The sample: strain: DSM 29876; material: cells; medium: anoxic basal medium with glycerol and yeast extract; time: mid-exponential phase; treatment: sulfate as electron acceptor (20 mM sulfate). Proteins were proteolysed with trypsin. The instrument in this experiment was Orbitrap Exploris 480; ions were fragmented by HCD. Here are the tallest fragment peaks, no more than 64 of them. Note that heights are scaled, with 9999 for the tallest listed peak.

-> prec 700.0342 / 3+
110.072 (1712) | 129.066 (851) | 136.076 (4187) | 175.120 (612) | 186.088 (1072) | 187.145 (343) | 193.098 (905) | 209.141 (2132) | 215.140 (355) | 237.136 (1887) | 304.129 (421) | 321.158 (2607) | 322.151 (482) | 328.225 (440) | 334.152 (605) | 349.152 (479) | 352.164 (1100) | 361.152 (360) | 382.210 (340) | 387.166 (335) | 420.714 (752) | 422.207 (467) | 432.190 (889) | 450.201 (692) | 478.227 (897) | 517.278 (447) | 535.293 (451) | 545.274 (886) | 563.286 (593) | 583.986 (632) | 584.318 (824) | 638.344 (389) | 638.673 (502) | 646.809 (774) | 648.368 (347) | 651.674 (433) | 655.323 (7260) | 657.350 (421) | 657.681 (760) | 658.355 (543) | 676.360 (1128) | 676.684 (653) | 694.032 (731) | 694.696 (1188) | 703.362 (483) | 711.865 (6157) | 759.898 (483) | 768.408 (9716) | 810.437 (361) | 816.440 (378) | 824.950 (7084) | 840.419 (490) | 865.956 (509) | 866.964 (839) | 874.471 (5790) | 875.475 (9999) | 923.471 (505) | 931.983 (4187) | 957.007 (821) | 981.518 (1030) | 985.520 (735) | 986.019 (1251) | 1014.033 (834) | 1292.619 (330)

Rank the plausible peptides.
- AGGYTLLLPKEDRNYMTR - 99%

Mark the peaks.
- 129.066: b2+
- 136.076: immonium Y
- 175.120: y1+
- 186.088: b3+
- 187.145: internal TL-CO
- 215.140: internal TL
- 321.158: a4+
- 328.225: internal TLL
- 334.152: y5-NH3++
- 349.152: b4+
- 420.714: y6++
- 422.207: a5+
- 432.190: b5-H2O+
- 450.201: b5+
- 478.227: y7++
- 535.293: a6+
- 545.274: b6-H2O+
- 563.286: b6+
- 638.344: y15+++
- 638.673: y15+++ isotope
- 646.809: y10-NH3++
- 655.323: y10++
- 657.350: y16+++
- 657.681: y16+++ isotope
- 658.355: b7-H2O+
- 694.032: precursor-H2O+++
- 711.865: y11++
- 759.898: y12-NH3++
- 768.408: y12++
- 816.440: y13-NH3++
- 824.950: y13++
- 840.419: y6+
- 866.964: y14-NH3++
- 875.475: y14++
- 957.007: y15++
- 985.520: y16++
- 986.019: y16++ isotope
- 1014.033: y17++
- 1292.619: y10-NH3+